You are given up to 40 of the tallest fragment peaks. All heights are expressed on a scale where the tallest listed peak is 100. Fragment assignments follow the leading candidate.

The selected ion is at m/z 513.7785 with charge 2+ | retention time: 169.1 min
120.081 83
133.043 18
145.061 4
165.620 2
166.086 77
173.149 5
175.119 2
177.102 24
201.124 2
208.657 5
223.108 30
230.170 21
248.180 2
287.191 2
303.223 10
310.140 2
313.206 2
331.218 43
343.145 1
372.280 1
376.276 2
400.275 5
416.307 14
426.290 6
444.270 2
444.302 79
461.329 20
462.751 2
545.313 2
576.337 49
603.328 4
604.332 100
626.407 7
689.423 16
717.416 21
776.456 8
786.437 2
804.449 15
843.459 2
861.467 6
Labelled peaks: y1 +F 166.086, y2 +G 223.108, y3 +S 310.140, b1 +[TMT6plex]-T 331.218, b2 +L 444.302, b3 +C[Carbamidomethyl] 604.332, b4 +L 717.416, b5 +S 804.449, b6 +G 861.467, b2-H2O 426.290, b5-H2O 786.437, b6-H2O 843.459, a1 303.223, a2 416.307, a3 576.337, a4 689.423, a5 776.456, int. SG 145.061, int. LS 201.124, imm. F 120.081, imm. C(cam) 133.043, whole tag 230.170
Peptide call: [TMT6plex]-TLC[Carbamidomethyl]LSGF (0.99)
Cleavages seen: 6 of 6
Organism: Homo sapiens
Cleavage: one end was not made by the enzyme
Order not fixed by the main ion series: none

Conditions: Species: Homo sapiens. Proteins were proteolysed with trypsin. Run on Q Exactive, fragmented with HCD.